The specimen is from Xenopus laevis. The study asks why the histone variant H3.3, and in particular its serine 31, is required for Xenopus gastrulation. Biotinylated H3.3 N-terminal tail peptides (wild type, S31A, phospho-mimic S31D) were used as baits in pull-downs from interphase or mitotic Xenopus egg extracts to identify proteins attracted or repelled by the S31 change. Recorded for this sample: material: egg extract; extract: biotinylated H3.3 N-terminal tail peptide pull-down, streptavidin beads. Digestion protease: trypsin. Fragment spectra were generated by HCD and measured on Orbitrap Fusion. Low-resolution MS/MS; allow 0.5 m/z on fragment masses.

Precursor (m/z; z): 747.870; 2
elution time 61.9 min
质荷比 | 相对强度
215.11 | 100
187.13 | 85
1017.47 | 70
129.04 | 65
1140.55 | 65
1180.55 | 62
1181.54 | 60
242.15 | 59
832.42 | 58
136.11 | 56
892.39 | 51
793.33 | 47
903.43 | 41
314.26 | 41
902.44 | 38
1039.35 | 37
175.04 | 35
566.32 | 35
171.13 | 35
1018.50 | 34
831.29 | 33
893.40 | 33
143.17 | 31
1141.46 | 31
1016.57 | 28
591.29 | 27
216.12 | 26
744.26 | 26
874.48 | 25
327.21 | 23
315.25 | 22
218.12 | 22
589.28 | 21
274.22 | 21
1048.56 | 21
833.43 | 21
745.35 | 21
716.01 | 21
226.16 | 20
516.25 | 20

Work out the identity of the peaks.
218.12 → y2+
591.29 → y5+
793.33 → y7+
892.39 → y8+
1039.35 → y9+
1140.55 → y10+
171.13 → b2+
242.15 → b3+
129.04 → y1-H2O+
874.48 → y8-H2O+
143.17 → a2+
327.21 → a4+
893.40 → y8+ isotope
1141.46 → y10+ isotope

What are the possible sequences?
GLAITFVSDEEDAK 99%

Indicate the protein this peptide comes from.
RNA helicase (XELAEV_18020100mg, A0A974HQQ0), residues 452 to 465 (shared; other genes: 3).

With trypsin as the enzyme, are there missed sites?
No missed cleavages.

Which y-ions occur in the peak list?
y2, y5, y7, y8, y9 and y10.